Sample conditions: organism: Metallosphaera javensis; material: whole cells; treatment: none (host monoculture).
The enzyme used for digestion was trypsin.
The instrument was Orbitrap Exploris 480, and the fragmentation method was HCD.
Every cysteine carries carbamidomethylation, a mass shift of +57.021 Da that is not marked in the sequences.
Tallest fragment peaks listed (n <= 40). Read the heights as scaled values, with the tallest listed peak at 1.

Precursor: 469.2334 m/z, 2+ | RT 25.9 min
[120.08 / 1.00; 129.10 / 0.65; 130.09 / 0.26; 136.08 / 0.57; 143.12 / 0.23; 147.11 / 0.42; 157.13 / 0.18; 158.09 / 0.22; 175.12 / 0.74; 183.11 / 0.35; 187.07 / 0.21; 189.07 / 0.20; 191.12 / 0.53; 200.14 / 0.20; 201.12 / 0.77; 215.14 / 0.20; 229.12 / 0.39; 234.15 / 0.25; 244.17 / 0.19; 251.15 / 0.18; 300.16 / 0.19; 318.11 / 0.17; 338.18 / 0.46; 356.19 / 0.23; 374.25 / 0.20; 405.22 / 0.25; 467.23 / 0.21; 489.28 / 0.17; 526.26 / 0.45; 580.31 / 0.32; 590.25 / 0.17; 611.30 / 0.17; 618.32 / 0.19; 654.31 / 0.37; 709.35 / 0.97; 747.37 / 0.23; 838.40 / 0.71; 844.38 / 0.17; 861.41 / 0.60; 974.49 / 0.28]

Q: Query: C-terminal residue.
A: Arginine, symbol R.

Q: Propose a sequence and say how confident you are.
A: VEEIEYR
ID confidence: 99%
Other possibilities: none in contention

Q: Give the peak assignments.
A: 175.12 is y1 | 338.18 is y2 | 467.23 is y3 | 580.31 is y4 | 709.35 is y5 | 838.40 is y6 | 229.12 is b2 | 158.09 is y1-NH3 | 201.12 is a2 | 136.08 is immonium Y

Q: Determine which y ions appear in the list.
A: y1, y2, y3, y4, y5 and y6.